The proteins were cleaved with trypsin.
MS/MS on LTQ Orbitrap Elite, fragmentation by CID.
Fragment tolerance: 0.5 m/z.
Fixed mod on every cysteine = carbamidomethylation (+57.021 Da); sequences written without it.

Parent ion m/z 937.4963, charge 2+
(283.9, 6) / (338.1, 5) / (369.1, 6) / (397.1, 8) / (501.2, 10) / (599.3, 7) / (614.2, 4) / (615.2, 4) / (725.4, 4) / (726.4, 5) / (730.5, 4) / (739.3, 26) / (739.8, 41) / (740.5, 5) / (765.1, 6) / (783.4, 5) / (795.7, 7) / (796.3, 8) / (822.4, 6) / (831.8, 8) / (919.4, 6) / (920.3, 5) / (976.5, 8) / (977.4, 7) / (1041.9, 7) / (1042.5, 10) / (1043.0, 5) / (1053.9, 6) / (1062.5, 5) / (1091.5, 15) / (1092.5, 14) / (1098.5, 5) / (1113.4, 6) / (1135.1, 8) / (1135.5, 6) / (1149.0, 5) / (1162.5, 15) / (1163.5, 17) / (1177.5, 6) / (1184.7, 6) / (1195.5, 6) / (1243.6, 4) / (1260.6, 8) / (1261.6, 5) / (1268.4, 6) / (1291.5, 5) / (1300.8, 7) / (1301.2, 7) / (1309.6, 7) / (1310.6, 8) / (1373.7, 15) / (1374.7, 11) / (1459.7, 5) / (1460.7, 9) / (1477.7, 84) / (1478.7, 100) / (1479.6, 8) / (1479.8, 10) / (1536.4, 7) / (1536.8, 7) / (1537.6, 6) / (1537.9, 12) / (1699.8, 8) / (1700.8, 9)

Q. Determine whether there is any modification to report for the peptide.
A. None.

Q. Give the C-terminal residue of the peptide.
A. Arginine, R.

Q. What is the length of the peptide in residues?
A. The peptide has 16 residues.

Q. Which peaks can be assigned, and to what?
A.
338.1,y2 +YR
501.2,y3 +Y
614.2,y4 +L
976.5,y7 +SQF
1091.5,y8 +D
1162.5,y9 +A
1309.6,y10 +F
1477.7,y12 +PA
739.8,y12^2+
831.8,y14^2+ +AL
397.1,b4
783.4,b8
1113.4,b11 +DSQ
1260.6,b12 +F
1373.7,b13 +L
1536.8,b14 +Y
1699.8,b15 +Y
1291.5,y10-18
1459.7,y12-18
822.4,y14-18^2+
1243.6,b12-17
1261.6,b12 iso1
1374.7,b13 iso1
1700.8,b15 iso1

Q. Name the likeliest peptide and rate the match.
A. VIALPAFADSQFLYYR - 0.99

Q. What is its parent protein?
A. Sugar ABC transporter substrate-binding protein (A4A59_34955, A0A154I8R0, Rhizobium leguminosarum), residues 128 to 143; the same sequence is also encoded elsewhere (other genes: 2).